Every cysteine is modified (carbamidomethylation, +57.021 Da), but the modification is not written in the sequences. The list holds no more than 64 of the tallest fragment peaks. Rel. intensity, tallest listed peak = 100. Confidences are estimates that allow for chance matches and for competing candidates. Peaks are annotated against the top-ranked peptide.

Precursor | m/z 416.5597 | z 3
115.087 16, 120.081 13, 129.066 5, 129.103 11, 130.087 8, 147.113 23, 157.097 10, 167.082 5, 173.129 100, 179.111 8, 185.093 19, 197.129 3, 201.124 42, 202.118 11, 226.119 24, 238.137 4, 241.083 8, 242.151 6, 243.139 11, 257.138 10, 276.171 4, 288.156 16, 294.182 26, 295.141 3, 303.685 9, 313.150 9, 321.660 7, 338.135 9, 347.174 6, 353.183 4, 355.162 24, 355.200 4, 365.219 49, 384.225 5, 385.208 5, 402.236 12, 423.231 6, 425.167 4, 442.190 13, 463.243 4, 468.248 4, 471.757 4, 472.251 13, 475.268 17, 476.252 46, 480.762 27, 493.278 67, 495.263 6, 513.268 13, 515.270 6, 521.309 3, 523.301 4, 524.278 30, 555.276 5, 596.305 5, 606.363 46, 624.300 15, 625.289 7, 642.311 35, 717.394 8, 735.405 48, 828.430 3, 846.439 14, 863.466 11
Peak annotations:
immonium F: 120.081
y1-18: 129.103
y1-17: 130.087
y1: 147.113
internal SP-28: 157.097
internal SP-18: 167.082
a2: 173.129
internal SP: 185.093
b2: 201.124
internal PQ: 226.119
internal LQ: 242.151
y2-18: 276.171
b3: 288.156
y2: 294.182
internal SPQ-18: 295.141
y5(2+): 303.685
internal SPQ: 313.150
internal QAF: 347.174
internal PQE: 355.162
y3: 365.219
b4: 385.208
y7-18(2+): 423.231
internal PQEL: 468.248
y8-18(2+): 471.757
y8-17(2+): 472.251
y4-18: 475.268
y4-17: 476.252
y8(2+): 480.762
y4: 493.278
b5: 513.268
y9-18(2+): 515.270
y9(2+): 524.278
internal PQELQ: 596.305
y5: 606.363
b6-18: 624.300
b6-17: 625.289
b6: 642.311
y6-18: 717.394
y6: 735.405
y7-17: 846.439
y7: 863.466
Suggested sequence: SLSPQELQAFK
Certainty: 99%
Modifications: none
Formula: C56H90N14O18
Calculated monoisotopic mass: 1246.6558 Da
Mass error: +1.2 ppm
Intensity explained: 84%
Bonds covered: 9 of 10
Observed mass: 1246.657 Da
Order not shown by the fragments: S1-L2

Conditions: Derived from Homo sapiens. The peptides come from proteins digested with trypsin. Peptides were fragmented with HCD.